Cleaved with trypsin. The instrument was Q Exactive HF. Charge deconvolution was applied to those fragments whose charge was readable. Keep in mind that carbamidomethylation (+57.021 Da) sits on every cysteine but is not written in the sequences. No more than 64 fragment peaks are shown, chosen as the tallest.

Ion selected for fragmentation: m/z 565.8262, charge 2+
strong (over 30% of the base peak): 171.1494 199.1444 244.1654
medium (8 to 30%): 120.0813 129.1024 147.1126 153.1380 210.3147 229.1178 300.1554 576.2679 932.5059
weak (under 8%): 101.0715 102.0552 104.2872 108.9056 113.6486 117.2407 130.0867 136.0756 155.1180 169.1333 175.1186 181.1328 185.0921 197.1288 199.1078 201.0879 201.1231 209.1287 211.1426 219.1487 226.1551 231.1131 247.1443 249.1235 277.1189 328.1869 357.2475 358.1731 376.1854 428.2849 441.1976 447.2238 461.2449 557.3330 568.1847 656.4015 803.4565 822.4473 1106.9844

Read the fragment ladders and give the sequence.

Precursor neutral mass is 1129.638 Da (m/z 565.8262, charge state 2+).

The y ions, taken from the C-terminus, build up from water plus a proton (19.018):
y1 147.1126: +128.0948 = K
y2 244.1654: +97.0528 = P
y3 357.2475: +113.0821 = L/I
y4 428.2849: +71.0374 = A
y5 557.3330: +129.0481 = E
y6 656.4015: +99.0685 = V
y7 803.4565: +147.0550 = F
y8 932.5059: +129.0494 = E
From the end of the y ladder to the whole peptide (MH+): 198.14 = a mass that would fit V + V

b series, N-terminal end first, starting from the mass of a proton (1.007):
b2 199.1444: +198.1371 = a mass that would fit V + V
b3 328.1869: +129.0425 = E

Together the steps give [gap 198.1371]EFVEALPK, with each open stretch written as its mass. Mass does not tell L from I, so L stands for either.

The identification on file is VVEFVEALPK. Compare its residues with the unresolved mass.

The gap of 198.1371 is VV, calculated 198.137.
The peptide's calculated mass is 1129.638 Da.

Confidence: firm, 99%
Assignments:
147.1126: y1
244.1654: y2
357.2475: y3
428.2849: y4
557.3330: y5
656.4015: y6
803.4565: y7
932.5059: y8
199.1444: b2
328.1869: b3
129.1024: y1-H2O
130.0867: y1-NH3
226.1551: y2-H2O
181.1328: b2-H2O
171.1494: a2
201.0879: internal-EA
201.1231: internal-VE-CO
211.1426: internal-LP
219.1487: internal-FV-CO
229.1178: internal-VE
247.1443: internal-FV
249.1235: internal-EF-CO
277.1189: internal-EF
300.1554: internal-VEA
358.1731: internal-VEF-H2O
376.1854: internal-VEF
447.2238: internal-FVEA
102.0552: E immonium
120.0813: F immonium